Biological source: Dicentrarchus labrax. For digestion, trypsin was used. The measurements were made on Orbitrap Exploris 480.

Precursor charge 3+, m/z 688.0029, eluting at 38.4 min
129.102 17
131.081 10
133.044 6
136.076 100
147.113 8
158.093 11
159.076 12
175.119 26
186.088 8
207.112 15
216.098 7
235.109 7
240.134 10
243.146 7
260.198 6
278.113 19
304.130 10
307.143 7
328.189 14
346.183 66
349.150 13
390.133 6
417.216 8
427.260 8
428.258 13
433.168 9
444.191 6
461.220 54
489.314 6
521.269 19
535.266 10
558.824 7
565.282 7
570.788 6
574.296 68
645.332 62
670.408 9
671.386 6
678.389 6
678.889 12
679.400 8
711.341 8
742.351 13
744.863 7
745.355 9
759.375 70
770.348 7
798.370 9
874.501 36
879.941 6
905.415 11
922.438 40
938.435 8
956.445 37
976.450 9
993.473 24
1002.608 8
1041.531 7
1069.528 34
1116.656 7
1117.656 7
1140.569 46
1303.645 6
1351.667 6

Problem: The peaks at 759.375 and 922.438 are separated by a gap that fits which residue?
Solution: Measured gap 163.063 versus residue mass 163.063: a match to tyrosine (Y).

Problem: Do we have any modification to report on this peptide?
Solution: Modifications to report: none.

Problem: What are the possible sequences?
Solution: ASQSSLHSTGIAYNAIDGNR
Probability: 0.99

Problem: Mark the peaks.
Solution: 175.119 = y1, 346.183 = y3, 574.296 = y5, 645.332 = y6, 759.375 = y7, 922.438 = y8, 993.473 = y9, 1351.667 = y13, 159.076 = b2, 711.341 = b7, 798.370 = b8, 956.445 = b10, 1069.528 = b11, 535.266 = b11(2+), 1140.569 = b12, 570.788 = b12(2+), 744.863 = b15(2+), 158.093 = y1-NH3, 742.351 = y7-NH3, 905.415 = y8-NH3, 976.450 = y9-NH3, 938.435 = b10-H2O, 131.081 = a2, 1041.531 = a11, 186.088 = NA internal, 207.112 = AY-CO internal, 216.098 = SQ internal, 235.109 = AY internal, 278.113 = YN internal, 349.150 = AYN internal, 136.076 = imm Y

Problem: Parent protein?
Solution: F5/8 type C domain-containing protein (LOC127367577, A0A8C4DJV4), residues 176 to 195.